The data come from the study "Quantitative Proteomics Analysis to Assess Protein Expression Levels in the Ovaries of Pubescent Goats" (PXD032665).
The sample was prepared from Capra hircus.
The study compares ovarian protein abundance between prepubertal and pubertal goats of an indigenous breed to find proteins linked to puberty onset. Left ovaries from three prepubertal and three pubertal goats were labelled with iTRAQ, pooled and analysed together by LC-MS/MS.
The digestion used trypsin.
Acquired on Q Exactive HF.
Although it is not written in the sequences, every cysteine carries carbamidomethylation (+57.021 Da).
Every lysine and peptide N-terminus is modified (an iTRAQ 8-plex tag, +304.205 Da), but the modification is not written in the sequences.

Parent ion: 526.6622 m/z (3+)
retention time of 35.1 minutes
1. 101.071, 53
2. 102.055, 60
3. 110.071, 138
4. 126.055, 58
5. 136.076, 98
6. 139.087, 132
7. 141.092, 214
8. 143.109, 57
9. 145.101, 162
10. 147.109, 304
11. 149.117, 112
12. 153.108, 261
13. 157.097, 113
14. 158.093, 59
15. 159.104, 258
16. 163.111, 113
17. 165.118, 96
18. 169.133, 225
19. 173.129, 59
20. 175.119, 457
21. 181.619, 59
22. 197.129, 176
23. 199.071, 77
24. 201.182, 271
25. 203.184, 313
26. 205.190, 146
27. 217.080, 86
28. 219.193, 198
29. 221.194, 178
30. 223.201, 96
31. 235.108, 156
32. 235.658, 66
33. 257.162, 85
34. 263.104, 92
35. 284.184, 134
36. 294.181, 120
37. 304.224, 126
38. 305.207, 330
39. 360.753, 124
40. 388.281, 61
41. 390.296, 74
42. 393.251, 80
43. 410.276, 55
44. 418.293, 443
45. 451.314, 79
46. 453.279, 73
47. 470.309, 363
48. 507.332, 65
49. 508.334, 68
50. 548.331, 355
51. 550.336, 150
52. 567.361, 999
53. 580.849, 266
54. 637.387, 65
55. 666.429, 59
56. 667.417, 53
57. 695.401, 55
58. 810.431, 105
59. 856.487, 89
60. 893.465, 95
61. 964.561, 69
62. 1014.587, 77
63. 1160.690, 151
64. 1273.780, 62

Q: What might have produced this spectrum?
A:
1. LPVEDKIR (confidence 95%)

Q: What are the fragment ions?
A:
y1	175.119
b1	418.293
y7^2	580.849
y7	1160.690
y3^2	360.753
a1	390.296
y5	964.561
b6-17^2	637.387
immonium E	102.055
y1-17	158.093

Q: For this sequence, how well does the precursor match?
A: Calculated m/z: 526.6660; error: -7.2 ppm.